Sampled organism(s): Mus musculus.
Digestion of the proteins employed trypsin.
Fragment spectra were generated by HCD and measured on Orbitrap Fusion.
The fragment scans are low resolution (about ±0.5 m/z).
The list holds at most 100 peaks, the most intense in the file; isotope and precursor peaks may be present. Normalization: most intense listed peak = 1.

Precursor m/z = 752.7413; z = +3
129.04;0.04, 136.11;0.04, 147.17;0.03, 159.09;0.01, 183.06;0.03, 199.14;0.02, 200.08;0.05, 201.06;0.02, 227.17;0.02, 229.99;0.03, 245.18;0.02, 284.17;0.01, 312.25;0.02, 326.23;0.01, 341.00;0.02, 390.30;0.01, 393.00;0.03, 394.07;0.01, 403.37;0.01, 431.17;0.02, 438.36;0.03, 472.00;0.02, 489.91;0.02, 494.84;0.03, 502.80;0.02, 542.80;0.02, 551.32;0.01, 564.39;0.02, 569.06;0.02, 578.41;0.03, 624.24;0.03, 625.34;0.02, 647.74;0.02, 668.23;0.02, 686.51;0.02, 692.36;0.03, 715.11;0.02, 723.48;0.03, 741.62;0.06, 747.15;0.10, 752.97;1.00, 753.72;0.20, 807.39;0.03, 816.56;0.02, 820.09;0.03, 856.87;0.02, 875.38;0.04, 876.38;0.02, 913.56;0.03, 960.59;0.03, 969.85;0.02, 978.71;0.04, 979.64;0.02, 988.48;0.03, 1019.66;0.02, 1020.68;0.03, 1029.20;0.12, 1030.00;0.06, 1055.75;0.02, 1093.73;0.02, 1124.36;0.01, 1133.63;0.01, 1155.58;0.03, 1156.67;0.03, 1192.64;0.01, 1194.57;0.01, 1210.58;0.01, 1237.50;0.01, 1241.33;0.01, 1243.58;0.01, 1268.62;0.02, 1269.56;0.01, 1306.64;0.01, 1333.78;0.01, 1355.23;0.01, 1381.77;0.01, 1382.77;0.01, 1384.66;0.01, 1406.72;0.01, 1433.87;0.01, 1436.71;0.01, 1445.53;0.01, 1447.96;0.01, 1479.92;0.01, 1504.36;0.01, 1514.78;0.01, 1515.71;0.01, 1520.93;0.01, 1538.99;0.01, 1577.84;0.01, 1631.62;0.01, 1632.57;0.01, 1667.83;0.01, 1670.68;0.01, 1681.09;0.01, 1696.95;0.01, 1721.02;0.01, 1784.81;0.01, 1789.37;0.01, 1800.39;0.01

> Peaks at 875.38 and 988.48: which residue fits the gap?
Spacing 113.10 -> leucine or isoleucine (L/I), residue mass 113.08.

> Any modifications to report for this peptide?
Negative.

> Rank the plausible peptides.
AQTEVDRLLEILKEVENEK (0.99)

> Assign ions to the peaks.
129.04 is y1-H2O, 147.17 is y1, 183.06 is b2-NH3, 200.08 is b2, 284.17 is b3-NH3, 390.30 is y3, 438.36 is y7^2, 494.84 is y8^2, 551.32 is y9^2, 578.41 is b10^2, 686.51 is y17^3, 807.39 is y13^2, 820.09 is b14^2, 875.38 is y7, 876.38 is y7+i, 913.56 is b8, 978.71 is y16^2, 988.48 is y8, 1029.20 is y17^2, 1055.75 is b18^2, 1155.58 is b10, 1156.67 is b10+i, 1268.62 is b11, 1269.56 is b11+i, 1381.77 is b12

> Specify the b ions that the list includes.
b2, b8, b10, b11, b12, b14 and b18.

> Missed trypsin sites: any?
2 skipped, after R7 and K13.

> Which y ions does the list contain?
y1, y3, y7, y8, y9, y13, y16 and y17.

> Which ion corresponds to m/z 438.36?
The ion at m/z 438.36 is y7^2, corresponding to the last 7 residues (KEVENEK), charge 2+.